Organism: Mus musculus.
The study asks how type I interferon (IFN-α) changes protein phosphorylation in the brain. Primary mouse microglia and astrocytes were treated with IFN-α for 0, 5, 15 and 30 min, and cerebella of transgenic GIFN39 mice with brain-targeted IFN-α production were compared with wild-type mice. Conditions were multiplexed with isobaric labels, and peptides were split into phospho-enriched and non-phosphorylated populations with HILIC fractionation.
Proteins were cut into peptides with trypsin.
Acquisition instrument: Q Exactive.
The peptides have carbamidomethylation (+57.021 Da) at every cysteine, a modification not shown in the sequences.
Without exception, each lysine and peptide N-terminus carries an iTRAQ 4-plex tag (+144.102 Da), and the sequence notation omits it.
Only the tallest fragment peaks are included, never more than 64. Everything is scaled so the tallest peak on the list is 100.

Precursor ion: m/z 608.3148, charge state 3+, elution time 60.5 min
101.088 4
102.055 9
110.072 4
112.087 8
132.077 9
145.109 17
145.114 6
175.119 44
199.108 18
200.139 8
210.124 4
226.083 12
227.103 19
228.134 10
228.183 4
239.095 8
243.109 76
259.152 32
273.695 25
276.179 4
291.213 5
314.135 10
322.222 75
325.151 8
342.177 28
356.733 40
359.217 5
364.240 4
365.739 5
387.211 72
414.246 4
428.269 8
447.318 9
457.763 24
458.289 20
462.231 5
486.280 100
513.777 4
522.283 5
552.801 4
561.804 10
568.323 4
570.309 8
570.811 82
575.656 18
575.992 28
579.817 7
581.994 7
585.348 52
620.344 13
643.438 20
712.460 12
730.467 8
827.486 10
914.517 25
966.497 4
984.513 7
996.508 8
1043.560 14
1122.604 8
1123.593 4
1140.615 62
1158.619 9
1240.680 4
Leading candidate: NQVVPESDS(ph)PVKR (probable) / NQVVPES(ph)DSPVKR (outside chance)
Mass error: -0.2 ppm
Bond coverage: 8 of 12
Protein: DNA ligase 1 (Lig1, P37913)
Taxon: Mus musculus
Observed mass: 1821.923 Da
Fragment assignments (best match): imm E 102.06, imm R-NH3 112.09, tag ion 145.11, y1 175.12, internal-PE-CO 199.11, internal-QV-CO 200.14, internal-PE 227.10, internal-QV 228.13, b1 259.15, y3^2 273.70, internal-PES 314.14, y4^2 322.22, y5-H3PO4^2 356.73, a2 359.22, b2 387.21, y6-H3PO4^2 414.25, y2 447.32, y7-H3PO4^2 457.76, a3 458.29, b3 486.28, y8-H3PO4^2 522.28, b4-NH3 568.32, y9-H3PO4^2 570.81, p-H3PO4^3 575.66, p-H3PO4^3+i 575.99, b4 585.35, y10-H3PO4^2 620.34, y4 643.44, y5-H3PO4 712.46, y6-H3PO4 827.49, y7-H3PO4 914.52, y8-H3PO4 1043.56, y9-H3PO4 1140.62